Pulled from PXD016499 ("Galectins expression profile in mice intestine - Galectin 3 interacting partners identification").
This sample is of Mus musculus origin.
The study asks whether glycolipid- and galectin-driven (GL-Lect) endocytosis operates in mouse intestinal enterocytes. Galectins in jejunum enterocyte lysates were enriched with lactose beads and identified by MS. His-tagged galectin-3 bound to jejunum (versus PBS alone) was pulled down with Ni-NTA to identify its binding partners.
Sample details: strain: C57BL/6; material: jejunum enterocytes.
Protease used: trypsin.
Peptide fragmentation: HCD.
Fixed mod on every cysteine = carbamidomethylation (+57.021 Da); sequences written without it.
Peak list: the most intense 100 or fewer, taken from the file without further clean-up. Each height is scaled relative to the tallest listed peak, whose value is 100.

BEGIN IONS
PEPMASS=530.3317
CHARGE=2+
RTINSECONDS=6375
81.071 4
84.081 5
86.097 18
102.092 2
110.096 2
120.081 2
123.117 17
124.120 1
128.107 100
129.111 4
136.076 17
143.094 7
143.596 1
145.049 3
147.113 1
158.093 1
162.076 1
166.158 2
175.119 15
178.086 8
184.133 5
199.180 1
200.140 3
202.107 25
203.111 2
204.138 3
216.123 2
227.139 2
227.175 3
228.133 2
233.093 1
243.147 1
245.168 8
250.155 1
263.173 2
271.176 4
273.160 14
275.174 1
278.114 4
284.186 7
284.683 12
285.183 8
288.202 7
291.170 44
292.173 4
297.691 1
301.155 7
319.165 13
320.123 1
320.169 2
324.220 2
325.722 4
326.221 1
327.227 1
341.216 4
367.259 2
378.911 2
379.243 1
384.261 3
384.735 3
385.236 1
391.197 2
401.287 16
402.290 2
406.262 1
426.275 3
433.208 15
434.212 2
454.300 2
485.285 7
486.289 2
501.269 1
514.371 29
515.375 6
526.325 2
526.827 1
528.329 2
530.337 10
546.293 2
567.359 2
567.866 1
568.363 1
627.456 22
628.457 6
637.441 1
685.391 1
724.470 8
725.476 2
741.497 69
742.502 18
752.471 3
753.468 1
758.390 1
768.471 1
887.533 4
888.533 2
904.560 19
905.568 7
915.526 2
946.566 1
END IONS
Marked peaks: immonium L/I (86.097), a1 (128.107), a1+i (129.111), immonium Y (136.076), y1-NH3 (158.093), y1 (175.119), int(LL-CO) (199.180), int(NL-CO) (200.140), int(LL) (227.175), int(NL) (228.133), y2-NH3 (271.176), int(YN) (278.114), y2 (288.202), a2 (291.170), a2+i (292.173), b2-H2O (301.155), b2 (319.165), b2+i (320.169), int(NLL) (341.216), y3-NH3 (384.261), int(YNL) (391.197), y3 (401.287), y3+i (402.290), b3 (433.208), b3+i (434.212), int(NLLL) (454.300), y4 (514.371), y4+i (515.375), b4 (546.293), y5 (627.456), y5+i (628.457), y6-NH3 (724.470), y6-NH3+i (725.476), y6 (741.497), y6+i (742.502), y7-NH3 (887.533), y7-NH3+i (888.533), y7 (904.560), y7+i (905.568)
Candidate sequences:
1. [+42.0106]-LYNLLLLR [highly likely]
Mods: acetylation on the N-terminus
Calculated monoisotopic mass: 1058.6488 Da
Precursor error: +0.0 ppm
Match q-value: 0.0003
Observed mass: 1058.649 Da